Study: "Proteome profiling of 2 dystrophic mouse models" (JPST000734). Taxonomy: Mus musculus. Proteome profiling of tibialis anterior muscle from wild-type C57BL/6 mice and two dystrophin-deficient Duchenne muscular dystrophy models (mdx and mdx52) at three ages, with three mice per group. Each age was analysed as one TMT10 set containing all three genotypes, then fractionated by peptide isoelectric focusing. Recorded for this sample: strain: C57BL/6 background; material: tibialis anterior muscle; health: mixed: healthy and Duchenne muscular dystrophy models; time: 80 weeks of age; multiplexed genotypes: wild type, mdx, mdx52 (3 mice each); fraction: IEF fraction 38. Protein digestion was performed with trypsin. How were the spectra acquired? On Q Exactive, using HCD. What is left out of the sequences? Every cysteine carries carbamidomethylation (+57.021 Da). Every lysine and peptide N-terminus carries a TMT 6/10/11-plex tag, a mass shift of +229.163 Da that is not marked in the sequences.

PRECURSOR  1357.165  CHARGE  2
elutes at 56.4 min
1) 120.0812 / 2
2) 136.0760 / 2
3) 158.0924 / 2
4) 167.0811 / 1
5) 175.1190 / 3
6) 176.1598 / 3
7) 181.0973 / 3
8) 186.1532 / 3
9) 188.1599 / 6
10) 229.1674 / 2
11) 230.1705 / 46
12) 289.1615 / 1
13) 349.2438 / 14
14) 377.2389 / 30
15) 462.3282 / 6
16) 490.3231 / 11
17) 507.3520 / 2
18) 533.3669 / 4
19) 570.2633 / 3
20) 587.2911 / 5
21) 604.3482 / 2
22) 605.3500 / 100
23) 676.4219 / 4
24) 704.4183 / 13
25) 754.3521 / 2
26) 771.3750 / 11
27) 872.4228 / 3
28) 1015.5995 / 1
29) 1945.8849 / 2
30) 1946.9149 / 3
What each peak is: 605.3500 is b3 | 230.1705 is intact tag | 377.2389 is b1 | 349.2438 is a1 | 704.4183 is b4 | 771.3750 is y7 | 490.3231 is b2 | 462.3282 is a2 | 587.2911 is y5 | 676.4219 is a4 | 175.1190 is y1 | 570.2633 is y5-NH3 | 872.4228 is y8 | 120.0812 is imm. F | 158.0924 is y1-NH3 | 754.3521 is y7-NH3 | 136.0760 is imm. Y | 289.1615 is y2 | 1015.5995 is b7
Top candidate: FIDVPTLCEM(ox)LNYTPSPSNNR - very high
Modifications: oxidation on M10 | Elemental formula: C115[13C]4H186N29[15N]O38S2 | Calculated monoisotopic mass: 2712.3090 Da | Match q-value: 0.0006 | Protein's organism: Mus musculus | Neutral mass: 2712.315 Da | Stretches of unproven order: P5-L7, C8-Y13, P15-S16, P17-N19